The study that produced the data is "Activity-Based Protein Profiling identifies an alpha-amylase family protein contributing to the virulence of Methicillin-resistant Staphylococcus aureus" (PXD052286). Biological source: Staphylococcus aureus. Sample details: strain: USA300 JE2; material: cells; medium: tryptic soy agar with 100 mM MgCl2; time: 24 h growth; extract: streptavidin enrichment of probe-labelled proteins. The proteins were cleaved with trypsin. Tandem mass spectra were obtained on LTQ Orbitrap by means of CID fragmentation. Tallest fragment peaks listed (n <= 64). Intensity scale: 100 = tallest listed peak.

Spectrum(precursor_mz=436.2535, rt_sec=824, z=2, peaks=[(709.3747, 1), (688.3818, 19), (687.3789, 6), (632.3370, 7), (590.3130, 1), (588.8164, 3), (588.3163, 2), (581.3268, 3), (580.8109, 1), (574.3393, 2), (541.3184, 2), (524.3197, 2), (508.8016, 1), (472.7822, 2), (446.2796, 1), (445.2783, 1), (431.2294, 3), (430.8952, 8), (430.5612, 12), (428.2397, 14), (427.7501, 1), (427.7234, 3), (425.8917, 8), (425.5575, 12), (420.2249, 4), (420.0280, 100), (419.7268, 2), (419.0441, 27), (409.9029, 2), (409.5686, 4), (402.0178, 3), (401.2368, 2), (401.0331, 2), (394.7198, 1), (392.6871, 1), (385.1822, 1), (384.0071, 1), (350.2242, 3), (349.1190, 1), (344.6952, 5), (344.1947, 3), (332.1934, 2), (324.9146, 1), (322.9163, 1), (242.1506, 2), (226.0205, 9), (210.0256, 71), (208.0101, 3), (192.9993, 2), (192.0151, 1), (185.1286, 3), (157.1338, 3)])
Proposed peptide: ALNQLGQK
Probability correct: 90%
Modifications: none
Calculated monoisotopic mass: 870.4923 Da
Mass error: +0.2 ppm
Bond coverage: 3 of 7
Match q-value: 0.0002
Species: Staphylococcus aureus
Precursor neutral mass: 870.492 Da
Marked peaks:
- y3, 332.19
- y4, 445.28
- y6, 687.38
- y6 2+, 344.19
- b2, 185.13
- a2, 157.13